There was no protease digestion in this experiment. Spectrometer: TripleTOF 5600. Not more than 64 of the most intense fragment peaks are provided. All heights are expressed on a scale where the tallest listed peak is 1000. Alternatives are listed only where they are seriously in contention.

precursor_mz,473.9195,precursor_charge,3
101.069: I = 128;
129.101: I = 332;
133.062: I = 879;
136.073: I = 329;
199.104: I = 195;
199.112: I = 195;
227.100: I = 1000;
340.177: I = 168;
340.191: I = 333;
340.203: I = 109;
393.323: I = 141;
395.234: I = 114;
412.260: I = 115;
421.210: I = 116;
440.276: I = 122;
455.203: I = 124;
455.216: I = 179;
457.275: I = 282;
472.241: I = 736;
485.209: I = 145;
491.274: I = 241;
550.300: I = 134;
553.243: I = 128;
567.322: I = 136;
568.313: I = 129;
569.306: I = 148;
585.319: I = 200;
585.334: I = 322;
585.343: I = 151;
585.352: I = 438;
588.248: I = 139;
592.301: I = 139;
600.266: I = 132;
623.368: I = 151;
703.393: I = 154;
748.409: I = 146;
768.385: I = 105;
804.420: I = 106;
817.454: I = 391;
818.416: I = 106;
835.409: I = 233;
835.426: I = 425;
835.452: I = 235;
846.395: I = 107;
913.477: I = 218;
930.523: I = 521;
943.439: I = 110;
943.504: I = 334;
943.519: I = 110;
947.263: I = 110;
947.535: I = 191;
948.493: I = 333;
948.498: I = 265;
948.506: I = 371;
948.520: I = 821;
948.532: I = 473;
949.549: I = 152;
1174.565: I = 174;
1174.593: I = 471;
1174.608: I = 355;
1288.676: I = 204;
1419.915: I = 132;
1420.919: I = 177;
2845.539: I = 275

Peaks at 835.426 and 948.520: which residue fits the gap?
The step is 113.094; leucine or isoleucine (L/I) has residue mass 113.084 and matches it.

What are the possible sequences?
KTLNQYSIPEIN
Assignment confidence: very strong, 99%
Alternatives: none close

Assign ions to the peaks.
y1 = 133.06 | b8 = 948.52 | y4 = 472.24 | b7 = 835.43 | b10 = 1174.61 | imm. Y = 136.07 | b5 = 585.33 | b4 = 457.28 | y5 = 585.32 | y4-NH3 = 455.22 | b6 = 748.41 | b5-H2O = 567.32 | b5-NH3 = 568.31 | b7-NH3 = 818.42

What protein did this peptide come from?
Carbohydrate sulfotransferase 11 (CHST11, Q9NPF2), residues 162 to 173.

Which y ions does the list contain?
y1, y4 and y5.